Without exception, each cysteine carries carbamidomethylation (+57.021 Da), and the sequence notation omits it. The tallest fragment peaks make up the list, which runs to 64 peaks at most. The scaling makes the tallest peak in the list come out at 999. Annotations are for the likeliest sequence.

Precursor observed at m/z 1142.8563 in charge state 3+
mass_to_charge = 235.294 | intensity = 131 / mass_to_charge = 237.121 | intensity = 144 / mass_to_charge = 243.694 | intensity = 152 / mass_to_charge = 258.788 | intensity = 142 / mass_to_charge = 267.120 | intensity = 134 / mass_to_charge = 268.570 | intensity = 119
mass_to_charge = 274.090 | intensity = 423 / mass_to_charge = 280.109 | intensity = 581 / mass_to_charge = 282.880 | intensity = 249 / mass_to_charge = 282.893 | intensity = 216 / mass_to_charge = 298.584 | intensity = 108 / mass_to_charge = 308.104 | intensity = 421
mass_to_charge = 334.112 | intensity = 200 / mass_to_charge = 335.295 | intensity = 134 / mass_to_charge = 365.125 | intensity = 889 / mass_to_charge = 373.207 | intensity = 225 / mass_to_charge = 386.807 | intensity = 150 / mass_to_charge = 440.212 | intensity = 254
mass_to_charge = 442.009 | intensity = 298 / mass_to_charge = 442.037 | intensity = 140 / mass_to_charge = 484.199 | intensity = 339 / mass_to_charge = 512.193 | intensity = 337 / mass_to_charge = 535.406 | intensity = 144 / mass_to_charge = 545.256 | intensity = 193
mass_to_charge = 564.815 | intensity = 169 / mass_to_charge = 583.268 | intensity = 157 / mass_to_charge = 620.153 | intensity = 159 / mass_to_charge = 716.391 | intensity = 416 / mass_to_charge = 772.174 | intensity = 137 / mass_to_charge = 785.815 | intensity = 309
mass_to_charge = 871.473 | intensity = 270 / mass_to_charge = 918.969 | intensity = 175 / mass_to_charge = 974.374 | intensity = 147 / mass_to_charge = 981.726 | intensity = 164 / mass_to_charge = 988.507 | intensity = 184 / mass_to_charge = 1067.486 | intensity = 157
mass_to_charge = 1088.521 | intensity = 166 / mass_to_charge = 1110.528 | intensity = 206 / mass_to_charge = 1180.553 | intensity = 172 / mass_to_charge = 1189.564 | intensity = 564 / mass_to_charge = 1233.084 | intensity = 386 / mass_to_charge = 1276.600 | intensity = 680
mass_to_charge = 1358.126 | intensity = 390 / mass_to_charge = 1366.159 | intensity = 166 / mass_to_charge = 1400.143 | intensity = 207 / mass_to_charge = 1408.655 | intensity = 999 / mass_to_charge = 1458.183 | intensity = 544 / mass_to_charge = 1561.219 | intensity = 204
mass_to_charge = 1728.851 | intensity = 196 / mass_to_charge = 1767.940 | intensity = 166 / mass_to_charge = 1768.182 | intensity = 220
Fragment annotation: 716.391 [y7] | 918.969 [y18^2] | 1189.564 [y23^2] | 1233.084 [y24^2 +S] | 1276.600 [y25^2 +S] | 1358.126 [y26^2 +Y] | 1408.655 [y27^2 +T] | 1458.183 [y28^2 +V] | 308.104 [b2 +CF] | 365.125 [b3 +G] | 512.193 [b4 +F] | 1180.553 [y23-H2O^2] | 1400.143 [y27-NH3^2] | 280.109 [a2] | 484.199 [a4]
Suggested sequence: CFGFVTYSSPEEADAAMAARPHTVDGNAVEVK (90%)
PTMs: only the fixed ones
Calculated mass: 3425.5656 Da
Intensity explained: 51%
Bond coverage: 10 of 31
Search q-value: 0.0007
Protein: Heteroous nuclear ribonucleoprotein A0 (HNRNPA0, A0A671YDI5)
Position in protein: 48-79
Organism: Sparus aurata
Measured neutral mass: 3425.547 Da
Order not shown by the fragments: C1-F2, P10-D14, A15-D25, G26-K32

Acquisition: The sample derives from Sparus aurata. enzyme=trypsin. The instrument used was Q Exactive.